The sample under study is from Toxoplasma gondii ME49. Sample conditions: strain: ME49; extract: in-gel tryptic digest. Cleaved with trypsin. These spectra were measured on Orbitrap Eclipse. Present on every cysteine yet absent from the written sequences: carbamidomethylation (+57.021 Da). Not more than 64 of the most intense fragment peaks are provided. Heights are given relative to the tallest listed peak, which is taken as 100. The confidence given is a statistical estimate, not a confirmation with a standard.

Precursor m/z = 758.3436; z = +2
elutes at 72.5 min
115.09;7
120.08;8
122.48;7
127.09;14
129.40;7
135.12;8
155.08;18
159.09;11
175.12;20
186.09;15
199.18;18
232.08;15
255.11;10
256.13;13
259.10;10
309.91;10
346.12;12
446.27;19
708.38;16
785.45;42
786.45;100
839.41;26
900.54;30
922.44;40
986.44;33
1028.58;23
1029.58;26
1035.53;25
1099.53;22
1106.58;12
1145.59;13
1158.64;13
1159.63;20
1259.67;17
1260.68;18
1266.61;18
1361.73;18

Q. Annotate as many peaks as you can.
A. 175.12 -> y1 +R, 446.27 -> y4 +VTA, 708.38 -> y6 +FD, 839.41 -> y7 +M, 986.44 -> y8 +M[Oxidation], 1099.53 -> y9 +I, 186.09 -> b2 +GQ, 346.12 -> b3 +C, 922.44 -> y8-CH4SO, 1035.53 -> y9-CH4SO, 120.08 -> immonium F

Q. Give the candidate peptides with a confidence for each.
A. GQCAIM[Oxidation]MFDVTAR (confident)

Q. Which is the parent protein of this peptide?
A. GTP-binding nuclear protein (TGME49_248340, A0A125YV46), residues 97 to 109.

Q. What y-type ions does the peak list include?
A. y1, y4, y6, y7, y8 and y9.

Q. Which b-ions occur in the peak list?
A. b2 and b3.

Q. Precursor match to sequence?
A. The m/z should be 758.3413 in theory, so the error is +3.1 ppm.